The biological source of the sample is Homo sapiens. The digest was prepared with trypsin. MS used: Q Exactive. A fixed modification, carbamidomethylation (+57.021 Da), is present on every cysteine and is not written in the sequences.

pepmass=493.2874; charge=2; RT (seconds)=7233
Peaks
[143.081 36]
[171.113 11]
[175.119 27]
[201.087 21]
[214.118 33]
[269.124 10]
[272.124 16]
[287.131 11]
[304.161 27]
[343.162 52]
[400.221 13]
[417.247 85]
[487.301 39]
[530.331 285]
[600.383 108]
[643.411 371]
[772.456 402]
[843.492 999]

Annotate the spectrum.
175.119 is y1 | 643.411 is y5 | 843.492 is y7 | 143.081 is b2 | 272.124 is b3 | 343.162 is b4 | 201.087 is AE internal

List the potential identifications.
AAEARGRVR [high, 95%]

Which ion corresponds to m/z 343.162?
m/z 343.162 is identified as b4, representing the first 4 residues (AAEA), charge 1+.

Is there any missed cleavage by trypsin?
The missed-cleavage count is 2, with no cut after R5 and R7.

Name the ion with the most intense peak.
What appears at m/z 843.492 is y7, namely the last 7 residues (EARGRVR), charge 1+.

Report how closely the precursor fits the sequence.
Error in ppm: +2.6 (calculated m/z 493.2861).